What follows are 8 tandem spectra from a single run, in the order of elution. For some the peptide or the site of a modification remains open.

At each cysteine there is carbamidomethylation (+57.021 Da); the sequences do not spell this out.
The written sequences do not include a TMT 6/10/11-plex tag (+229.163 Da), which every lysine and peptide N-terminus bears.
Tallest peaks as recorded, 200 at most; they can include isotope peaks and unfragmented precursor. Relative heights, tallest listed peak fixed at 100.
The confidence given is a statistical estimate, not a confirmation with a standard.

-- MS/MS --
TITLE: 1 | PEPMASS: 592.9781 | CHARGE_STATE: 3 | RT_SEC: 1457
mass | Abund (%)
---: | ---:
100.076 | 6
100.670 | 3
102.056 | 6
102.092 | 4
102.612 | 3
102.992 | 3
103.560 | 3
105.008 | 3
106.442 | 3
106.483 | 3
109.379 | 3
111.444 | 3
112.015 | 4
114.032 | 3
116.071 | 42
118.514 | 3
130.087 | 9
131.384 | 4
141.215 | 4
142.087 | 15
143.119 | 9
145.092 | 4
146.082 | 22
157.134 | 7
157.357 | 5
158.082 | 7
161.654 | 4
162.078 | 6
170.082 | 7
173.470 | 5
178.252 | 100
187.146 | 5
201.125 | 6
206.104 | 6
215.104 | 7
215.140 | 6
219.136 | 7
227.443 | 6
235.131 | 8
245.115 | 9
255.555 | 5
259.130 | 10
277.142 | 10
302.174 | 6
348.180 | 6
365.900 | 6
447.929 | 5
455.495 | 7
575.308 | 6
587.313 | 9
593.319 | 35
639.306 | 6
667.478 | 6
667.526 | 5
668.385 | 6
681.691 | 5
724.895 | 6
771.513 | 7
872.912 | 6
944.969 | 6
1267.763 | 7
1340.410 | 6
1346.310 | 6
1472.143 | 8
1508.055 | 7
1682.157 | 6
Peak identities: no ion series assigned
Match: no peptide assigned

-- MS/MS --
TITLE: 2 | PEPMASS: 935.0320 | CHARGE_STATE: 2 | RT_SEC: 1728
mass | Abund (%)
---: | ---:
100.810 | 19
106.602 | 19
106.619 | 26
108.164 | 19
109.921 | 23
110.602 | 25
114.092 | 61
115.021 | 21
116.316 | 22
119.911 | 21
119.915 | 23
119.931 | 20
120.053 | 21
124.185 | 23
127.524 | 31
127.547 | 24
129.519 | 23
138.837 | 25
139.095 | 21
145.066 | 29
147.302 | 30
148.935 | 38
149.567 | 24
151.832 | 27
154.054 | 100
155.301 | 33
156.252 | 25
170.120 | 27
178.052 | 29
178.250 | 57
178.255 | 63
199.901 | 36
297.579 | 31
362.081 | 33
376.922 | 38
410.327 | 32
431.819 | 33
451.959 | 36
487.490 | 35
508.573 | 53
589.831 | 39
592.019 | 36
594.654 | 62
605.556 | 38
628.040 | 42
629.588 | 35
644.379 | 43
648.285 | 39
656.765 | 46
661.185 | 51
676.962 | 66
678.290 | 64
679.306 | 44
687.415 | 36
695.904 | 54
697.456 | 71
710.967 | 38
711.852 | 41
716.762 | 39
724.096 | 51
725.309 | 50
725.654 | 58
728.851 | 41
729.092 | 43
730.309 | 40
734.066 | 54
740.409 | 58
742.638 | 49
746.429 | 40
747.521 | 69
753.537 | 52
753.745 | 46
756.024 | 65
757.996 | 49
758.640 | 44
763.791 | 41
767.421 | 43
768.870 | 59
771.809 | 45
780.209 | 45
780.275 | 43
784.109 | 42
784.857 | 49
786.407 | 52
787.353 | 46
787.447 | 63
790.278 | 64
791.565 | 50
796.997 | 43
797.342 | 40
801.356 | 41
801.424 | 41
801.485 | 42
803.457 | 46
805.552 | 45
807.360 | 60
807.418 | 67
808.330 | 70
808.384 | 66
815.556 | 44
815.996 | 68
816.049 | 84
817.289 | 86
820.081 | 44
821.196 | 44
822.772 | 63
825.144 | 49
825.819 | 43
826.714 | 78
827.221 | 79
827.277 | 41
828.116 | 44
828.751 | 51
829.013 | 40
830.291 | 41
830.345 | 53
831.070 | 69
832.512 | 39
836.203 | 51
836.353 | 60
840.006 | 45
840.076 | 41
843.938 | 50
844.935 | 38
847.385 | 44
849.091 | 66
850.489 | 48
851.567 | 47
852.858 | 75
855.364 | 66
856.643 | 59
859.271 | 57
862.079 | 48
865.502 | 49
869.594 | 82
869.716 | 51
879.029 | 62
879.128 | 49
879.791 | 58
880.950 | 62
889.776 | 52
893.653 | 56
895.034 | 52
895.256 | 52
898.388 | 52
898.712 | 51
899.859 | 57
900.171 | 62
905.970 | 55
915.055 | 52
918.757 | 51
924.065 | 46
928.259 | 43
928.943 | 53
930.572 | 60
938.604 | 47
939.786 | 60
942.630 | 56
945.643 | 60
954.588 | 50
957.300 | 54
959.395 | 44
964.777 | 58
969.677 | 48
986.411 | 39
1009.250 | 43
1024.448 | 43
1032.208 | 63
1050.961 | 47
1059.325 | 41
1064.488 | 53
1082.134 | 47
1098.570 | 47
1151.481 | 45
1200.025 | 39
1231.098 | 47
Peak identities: no ion series assigned
Match: no peptide assigned

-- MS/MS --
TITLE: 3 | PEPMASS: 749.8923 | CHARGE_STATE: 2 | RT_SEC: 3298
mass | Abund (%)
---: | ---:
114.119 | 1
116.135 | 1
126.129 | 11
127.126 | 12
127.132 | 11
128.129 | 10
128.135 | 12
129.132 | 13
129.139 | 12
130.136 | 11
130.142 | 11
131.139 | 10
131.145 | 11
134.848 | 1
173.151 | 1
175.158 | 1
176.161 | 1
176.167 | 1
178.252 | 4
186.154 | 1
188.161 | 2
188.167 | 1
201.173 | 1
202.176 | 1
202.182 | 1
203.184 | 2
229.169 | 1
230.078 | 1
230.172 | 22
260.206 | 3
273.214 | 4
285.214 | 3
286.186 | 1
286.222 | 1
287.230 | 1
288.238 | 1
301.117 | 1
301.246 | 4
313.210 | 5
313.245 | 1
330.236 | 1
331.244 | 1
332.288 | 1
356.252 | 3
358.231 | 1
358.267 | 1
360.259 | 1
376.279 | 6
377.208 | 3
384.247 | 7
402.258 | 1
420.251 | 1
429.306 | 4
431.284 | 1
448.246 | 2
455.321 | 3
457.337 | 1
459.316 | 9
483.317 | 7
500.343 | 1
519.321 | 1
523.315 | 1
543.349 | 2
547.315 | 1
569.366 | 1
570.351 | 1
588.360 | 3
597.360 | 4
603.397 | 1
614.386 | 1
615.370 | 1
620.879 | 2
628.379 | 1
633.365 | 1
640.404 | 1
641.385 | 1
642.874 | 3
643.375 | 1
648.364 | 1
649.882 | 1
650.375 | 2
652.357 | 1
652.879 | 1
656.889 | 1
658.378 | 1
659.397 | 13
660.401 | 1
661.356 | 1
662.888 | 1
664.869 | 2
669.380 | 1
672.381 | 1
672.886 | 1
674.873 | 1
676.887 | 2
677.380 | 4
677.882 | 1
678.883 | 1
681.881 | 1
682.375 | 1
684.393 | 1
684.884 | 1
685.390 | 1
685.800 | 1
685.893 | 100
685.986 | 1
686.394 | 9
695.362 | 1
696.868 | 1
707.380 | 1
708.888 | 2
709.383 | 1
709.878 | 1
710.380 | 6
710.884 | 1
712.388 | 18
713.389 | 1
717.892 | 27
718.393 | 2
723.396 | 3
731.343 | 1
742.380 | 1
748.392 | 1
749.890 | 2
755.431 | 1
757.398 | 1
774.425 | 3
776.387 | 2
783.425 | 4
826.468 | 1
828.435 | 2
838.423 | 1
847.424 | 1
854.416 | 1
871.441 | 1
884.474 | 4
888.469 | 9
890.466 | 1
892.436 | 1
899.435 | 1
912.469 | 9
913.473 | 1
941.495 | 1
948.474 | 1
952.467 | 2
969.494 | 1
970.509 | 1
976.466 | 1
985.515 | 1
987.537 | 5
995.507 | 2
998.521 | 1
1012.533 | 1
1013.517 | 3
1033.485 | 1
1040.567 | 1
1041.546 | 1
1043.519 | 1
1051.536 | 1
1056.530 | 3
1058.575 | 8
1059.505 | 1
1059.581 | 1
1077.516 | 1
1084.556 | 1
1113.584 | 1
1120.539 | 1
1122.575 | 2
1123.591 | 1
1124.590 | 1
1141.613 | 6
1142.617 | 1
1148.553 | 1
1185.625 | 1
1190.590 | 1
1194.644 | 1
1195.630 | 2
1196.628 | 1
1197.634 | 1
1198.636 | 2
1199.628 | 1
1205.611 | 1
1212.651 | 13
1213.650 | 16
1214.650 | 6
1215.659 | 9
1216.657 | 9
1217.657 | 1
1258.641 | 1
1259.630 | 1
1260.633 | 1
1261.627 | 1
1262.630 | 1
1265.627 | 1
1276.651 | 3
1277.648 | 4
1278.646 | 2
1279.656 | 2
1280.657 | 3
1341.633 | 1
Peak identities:
y1 376.279
y7 1122.575
b1 377.208
y1-H2O 358.267
parent 2+ 749.890
tag ion 230.172
reporter ion 126.129
reporter ion 127.126
reporter ion 127.132
reporter ion 128.129
reporter ion 128.135
reporter ion 129.132
reporter ion 129.139
reporter ion 130.136
reporter ion 130.142
reporter ion 131.139
reporter ion 131.145
Match: M[+15.9949]EQTQEMK
Certainty: very low, 15%
Could also be: MEQTQEM[+15.9949]K [very low, 10%]

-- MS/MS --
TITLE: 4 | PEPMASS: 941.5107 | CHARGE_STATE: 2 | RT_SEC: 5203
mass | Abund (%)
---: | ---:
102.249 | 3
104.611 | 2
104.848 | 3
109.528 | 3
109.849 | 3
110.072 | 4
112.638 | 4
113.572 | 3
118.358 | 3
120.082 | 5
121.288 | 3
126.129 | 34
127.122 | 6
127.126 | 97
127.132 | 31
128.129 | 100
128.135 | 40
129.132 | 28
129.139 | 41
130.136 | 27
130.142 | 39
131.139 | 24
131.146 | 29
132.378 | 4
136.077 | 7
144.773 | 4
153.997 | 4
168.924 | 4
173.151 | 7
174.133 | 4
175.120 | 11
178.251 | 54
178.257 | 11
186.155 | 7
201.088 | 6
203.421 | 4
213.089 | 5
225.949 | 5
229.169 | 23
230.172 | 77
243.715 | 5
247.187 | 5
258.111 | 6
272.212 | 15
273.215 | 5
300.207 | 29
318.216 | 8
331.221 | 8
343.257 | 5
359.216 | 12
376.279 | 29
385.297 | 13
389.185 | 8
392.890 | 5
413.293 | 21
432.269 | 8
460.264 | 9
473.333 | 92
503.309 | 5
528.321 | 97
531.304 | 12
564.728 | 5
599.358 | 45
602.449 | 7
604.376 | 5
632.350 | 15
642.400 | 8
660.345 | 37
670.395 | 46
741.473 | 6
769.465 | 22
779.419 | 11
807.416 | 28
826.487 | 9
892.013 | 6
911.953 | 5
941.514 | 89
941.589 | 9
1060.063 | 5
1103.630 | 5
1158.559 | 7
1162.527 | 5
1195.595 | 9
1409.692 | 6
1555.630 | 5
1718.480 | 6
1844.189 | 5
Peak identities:
y1 376.279
y2 473.333
b1 359.216
b2 460.264
b3 531.304
b4 660.345
b5 807.416
b8 1195.595
b10 1409.692
a1 331.221
a2 432.269
a3 503.309
a4 632.350
a5 779.419
parent 2+ 941.514
int PYQ 389.185
immonium F 120.082
immonium Y 136.077
tag ion 230.172
reporter ion 126.129
reporter ion 127.122
reporter ion 127.126
reporter ion 127.132
reporter ion 128.129
reporter ion 128.135
reporter ion 129.132
reporter ion 129.139
reporter ion 130.136
reporter ion 130.142
reporter ion 131.139
reporter ion 131.146
Match: ETAEFPYQVDPK
Certainty: high, 90%
From protein: Reductive dehalogenase (Dhaf_0696, B8FVX4)

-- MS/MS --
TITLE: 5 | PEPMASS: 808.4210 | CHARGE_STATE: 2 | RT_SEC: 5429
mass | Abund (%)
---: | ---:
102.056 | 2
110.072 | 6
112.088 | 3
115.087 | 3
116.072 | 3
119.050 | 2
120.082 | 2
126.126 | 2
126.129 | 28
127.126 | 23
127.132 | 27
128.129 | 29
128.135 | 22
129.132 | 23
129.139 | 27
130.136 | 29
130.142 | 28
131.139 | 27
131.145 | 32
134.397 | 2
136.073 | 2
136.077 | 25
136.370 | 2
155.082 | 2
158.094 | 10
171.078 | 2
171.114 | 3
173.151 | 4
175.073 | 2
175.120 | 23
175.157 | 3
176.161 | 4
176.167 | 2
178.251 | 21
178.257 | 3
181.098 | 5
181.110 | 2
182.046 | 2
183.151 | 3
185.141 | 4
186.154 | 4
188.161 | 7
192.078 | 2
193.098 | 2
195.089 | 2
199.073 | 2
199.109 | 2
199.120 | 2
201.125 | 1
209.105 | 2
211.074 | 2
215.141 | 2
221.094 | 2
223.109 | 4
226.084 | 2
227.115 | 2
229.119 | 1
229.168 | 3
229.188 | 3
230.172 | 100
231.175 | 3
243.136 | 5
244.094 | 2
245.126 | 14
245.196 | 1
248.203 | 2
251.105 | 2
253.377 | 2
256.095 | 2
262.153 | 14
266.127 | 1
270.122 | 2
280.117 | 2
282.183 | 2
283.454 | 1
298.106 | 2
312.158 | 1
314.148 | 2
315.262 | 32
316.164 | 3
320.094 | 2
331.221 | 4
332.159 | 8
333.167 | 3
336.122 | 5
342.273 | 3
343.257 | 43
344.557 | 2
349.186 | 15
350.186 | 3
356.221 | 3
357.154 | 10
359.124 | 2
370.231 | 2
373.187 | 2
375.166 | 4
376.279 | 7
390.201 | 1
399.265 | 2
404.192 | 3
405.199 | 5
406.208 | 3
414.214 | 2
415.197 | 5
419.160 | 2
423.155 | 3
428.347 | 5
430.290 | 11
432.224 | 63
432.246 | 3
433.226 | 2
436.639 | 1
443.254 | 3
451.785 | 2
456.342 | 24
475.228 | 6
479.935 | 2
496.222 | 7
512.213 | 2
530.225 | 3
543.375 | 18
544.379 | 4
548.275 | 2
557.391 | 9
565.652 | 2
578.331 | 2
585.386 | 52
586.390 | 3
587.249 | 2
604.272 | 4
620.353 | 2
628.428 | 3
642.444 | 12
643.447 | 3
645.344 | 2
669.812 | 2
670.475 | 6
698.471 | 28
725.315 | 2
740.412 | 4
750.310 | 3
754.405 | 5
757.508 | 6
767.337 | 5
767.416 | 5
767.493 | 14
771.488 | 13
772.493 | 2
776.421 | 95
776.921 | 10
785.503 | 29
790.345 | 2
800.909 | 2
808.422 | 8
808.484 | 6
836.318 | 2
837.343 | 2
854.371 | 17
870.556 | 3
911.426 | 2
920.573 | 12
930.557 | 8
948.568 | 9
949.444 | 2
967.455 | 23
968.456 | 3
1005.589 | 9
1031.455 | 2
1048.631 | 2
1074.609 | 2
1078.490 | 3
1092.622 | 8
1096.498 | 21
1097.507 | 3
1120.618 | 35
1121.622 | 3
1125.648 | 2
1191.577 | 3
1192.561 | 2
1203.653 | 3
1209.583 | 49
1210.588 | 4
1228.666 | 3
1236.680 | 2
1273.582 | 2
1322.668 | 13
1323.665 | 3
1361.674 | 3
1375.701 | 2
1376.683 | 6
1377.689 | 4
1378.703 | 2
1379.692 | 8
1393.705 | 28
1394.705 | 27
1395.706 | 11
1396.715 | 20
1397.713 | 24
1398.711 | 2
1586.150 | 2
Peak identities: no ion series assigned
Match: no reliable match

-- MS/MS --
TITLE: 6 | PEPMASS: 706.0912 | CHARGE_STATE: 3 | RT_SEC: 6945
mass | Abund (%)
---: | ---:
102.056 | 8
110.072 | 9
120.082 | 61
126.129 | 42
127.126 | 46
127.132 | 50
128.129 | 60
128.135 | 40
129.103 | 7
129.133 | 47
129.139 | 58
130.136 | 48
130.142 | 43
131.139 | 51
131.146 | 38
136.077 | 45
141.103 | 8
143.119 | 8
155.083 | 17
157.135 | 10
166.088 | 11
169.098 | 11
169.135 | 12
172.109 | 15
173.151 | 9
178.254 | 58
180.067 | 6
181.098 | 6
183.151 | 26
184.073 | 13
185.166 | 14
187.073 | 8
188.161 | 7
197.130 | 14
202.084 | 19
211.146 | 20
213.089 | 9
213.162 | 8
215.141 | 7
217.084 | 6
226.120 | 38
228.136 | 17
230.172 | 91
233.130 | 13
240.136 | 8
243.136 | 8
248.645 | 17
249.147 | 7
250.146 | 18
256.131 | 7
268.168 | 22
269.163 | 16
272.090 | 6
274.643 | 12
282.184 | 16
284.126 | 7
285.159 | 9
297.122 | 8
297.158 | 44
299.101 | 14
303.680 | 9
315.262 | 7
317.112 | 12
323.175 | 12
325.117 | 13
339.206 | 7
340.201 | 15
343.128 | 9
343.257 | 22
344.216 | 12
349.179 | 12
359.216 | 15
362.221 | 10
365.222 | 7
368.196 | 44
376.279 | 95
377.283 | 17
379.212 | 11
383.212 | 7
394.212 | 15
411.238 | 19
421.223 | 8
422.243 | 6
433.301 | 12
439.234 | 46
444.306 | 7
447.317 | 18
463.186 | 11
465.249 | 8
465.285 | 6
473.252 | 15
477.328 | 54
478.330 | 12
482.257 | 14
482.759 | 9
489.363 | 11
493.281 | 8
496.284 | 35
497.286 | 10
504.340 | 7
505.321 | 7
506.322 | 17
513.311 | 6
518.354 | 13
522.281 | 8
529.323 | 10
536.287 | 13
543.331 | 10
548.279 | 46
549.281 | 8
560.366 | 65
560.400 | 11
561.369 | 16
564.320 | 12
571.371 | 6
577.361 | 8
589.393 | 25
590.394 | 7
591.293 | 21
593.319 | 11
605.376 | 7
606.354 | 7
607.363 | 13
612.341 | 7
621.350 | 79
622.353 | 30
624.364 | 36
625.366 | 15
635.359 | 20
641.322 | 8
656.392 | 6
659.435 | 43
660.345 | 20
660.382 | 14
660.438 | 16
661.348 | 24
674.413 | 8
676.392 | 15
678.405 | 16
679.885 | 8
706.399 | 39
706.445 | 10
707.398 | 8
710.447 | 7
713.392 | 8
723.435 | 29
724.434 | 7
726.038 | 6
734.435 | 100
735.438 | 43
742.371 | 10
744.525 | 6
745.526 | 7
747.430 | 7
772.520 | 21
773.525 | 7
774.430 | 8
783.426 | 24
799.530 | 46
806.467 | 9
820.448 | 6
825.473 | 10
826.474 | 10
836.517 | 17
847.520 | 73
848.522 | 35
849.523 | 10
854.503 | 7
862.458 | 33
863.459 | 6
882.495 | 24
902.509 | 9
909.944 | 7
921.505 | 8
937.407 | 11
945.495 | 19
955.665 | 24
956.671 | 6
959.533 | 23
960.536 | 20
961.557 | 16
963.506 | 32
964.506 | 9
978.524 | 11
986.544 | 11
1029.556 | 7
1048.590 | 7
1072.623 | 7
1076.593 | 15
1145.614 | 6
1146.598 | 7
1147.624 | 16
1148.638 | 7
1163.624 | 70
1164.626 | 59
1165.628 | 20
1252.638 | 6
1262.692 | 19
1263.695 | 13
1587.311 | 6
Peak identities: no ion series assigned
Match: no confident match

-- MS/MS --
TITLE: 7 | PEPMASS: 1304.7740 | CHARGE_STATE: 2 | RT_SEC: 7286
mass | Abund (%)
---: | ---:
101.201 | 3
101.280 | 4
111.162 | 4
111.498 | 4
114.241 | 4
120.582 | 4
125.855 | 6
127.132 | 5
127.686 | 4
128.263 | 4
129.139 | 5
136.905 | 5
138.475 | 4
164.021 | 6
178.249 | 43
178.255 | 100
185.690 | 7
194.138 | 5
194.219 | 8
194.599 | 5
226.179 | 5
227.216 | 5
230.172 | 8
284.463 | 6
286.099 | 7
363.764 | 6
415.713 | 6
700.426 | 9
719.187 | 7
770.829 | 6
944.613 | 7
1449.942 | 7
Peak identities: no ion series assigned
Match: no confident match

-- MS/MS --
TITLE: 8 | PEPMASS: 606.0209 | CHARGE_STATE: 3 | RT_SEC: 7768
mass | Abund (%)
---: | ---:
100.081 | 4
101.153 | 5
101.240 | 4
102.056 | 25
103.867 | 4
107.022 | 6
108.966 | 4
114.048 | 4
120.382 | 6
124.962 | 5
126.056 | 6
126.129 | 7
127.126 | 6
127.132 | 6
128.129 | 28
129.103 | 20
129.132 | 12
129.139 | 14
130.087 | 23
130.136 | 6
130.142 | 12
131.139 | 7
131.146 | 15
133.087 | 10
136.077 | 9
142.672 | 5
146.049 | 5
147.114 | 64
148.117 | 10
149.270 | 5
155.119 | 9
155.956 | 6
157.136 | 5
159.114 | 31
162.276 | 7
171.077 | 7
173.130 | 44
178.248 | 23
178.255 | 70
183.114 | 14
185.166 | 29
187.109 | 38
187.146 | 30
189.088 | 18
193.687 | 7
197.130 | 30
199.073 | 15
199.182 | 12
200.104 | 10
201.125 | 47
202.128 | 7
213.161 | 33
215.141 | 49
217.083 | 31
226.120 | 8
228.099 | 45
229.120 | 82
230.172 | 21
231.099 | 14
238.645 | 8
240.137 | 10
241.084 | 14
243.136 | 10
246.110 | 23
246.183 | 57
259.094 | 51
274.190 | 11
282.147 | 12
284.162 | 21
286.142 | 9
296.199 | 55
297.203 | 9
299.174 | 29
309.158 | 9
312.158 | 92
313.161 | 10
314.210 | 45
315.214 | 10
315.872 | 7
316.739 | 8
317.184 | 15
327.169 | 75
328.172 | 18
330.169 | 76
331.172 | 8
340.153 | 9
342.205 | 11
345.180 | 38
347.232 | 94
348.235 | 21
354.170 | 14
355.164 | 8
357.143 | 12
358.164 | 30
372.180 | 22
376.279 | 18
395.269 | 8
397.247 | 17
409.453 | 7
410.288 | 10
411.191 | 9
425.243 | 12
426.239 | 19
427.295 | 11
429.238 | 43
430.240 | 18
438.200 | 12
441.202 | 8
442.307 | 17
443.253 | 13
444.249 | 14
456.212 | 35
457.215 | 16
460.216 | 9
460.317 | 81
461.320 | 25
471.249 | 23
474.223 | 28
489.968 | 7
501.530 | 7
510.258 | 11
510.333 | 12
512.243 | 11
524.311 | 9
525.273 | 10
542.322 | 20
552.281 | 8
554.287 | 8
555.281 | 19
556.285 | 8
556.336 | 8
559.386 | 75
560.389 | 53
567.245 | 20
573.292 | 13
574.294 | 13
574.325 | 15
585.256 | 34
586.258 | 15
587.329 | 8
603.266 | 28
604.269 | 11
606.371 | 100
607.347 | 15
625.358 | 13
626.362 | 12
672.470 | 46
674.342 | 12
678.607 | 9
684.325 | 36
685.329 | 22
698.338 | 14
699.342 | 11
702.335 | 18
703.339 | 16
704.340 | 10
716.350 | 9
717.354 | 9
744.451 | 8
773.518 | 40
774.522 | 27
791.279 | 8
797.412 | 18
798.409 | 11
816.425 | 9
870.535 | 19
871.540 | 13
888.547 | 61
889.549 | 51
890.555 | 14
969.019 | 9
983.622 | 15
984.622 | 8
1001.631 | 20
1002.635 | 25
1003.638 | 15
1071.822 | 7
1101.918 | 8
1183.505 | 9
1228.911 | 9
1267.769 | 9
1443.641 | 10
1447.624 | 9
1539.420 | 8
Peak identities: no ion series assigned
Match: unidentified

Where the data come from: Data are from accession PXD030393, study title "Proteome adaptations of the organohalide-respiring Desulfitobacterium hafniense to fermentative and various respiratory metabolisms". Species: Desulfitobacterium hafniense DCB-2. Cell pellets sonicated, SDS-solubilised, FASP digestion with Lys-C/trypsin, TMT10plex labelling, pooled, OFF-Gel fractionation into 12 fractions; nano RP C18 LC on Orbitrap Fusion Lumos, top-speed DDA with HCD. Recorded for this sample: strain: DCB-2; material: cells; extract: OFF-Gel peptide fraction; fraction: 01. Proteolysis was carried out with trypsin. Instrument = Orbitrap Fusion Lumos; fragmentation = HCD.